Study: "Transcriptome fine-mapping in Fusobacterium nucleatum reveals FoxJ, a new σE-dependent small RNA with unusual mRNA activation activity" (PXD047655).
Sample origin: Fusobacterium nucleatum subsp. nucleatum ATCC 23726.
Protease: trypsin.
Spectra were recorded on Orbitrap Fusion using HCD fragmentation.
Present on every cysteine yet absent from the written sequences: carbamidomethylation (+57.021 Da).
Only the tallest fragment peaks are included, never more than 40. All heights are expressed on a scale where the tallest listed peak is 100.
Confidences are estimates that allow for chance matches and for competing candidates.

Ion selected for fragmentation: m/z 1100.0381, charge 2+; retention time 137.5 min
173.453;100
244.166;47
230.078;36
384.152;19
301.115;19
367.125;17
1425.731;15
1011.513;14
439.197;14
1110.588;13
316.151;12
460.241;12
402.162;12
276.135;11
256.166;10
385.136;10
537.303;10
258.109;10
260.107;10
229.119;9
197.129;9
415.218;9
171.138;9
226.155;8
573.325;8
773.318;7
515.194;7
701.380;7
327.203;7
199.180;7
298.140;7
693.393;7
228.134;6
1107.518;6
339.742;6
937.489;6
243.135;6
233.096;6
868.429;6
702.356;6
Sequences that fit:
#1 DNATMQIDTVVYFQITDPK, very strong, 99%
Modified residues: none
Molecular formula: C97H151N23O33S
Theoretical neutral mass: 2198.0565 Da
Precursor mass error: +2.3 ppm
Bond coverage: 10 of 18
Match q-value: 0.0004
Protein match: SPFH/Band 7/PHB domain protein (HMPREF0397_1662, D5REM7)
Location: 79-97
Neutral mass: 2198.062 Da
Peaks accounted for: 226.155 = y2-H2O | 229.119 = ID internal | 230.078 = b2 | 233.096 = TM internal | 244.166 = y2 | 260.107 = MQ internal | 276.135 = FQ internal | 298.140 = DTV-H2O internal | 301.115 = b3 | 316.151 = DTV internal | 384.152 = b4-H2O | 385.136 = b4-NH3 | 402.162 = b4 | 415.218 = DTVV internal | 439.197 = YFQ internal | 460.241 = y4 | 515.194 = b5-H2O | 573.325 = y5 | 701.380 = y6 | 1011.513 = y8 | 1110.588 = y9 | 1425.731 = y12